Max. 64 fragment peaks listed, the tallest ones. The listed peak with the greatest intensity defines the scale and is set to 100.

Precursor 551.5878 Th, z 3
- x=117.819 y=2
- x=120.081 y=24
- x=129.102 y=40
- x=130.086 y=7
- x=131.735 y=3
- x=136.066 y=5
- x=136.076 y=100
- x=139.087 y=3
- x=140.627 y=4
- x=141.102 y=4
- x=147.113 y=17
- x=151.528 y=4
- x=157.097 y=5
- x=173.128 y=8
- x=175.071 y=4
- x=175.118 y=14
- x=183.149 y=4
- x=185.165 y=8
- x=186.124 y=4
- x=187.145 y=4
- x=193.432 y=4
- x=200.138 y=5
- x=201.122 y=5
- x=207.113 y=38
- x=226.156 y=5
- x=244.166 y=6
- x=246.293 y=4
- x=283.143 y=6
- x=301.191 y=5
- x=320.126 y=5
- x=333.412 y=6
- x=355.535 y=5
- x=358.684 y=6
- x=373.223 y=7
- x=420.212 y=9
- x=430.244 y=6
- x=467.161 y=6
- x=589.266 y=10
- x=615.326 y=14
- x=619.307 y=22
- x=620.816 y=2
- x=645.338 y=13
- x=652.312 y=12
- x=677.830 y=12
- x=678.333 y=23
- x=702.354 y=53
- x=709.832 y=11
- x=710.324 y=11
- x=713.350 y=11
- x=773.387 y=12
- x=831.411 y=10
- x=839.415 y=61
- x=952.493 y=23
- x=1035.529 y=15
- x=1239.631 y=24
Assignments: none
Best match: no reliable match
Measured neutral mass: 1651.742 Da

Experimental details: The analysed material came from Candida albicans. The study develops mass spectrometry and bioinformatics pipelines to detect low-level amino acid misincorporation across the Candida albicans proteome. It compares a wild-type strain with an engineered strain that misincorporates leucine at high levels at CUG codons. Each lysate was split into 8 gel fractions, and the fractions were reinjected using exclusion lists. Experimental condition: strain: T0; genotype: wild type; material: cells; medium: YPD; time: exponential phase (OD 1.0-1.5). The digestion used trypsin. Data acquired on Q Exactive.